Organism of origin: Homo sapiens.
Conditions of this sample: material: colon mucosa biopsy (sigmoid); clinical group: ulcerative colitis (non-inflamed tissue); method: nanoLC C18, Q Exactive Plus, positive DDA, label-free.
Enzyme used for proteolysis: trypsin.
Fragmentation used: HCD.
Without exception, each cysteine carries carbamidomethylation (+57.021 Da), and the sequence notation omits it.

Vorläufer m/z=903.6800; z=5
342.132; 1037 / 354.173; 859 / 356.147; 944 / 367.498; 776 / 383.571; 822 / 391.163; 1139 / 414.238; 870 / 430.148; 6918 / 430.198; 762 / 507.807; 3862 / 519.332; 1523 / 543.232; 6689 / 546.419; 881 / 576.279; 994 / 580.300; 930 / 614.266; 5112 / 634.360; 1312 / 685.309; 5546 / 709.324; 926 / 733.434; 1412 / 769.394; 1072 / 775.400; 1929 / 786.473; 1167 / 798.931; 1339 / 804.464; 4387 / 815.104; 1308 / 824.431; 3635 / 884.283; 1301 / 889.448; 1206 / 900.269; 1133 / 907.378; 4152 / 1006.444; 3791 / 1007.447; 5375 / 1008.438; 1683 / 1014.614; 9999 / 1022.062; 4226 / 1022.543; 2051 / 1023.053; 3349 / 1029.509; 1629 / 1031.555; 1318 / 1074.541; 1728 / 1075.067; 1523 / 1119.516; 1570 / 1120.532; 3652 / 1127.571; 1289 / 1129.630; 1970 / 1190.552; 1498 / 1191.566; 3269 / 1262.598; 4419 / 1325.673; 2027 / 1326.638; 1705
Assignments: y4 519.33, y5 +D 634.36, y6 +V 733.43, y7 +A 804.46, y9 +PL 1014.61, y9++ 507.81, y10 +D 1129.63, y18++ 1022.06, b4 391.16, b6 +KG 576.28, b20+++ 775.40, b21+++ +F 824.43, internal-AVDK 414.24
Plausible peptides:
1. FAGDKGYLTKEDLRVLMEKEFPGFLENQKDPLAVDKIMK with an M+1 precursor, probable
Modified residues: none
Chemical formula: C205H326N50O60S2
Organism: Homo sapiens
Neutral mass: 4513.364 Da (M+1 peak)
Order taken from the database: F1-D4, K5-G6, Y7-E20, P22-K29, P31-L32, K36-K39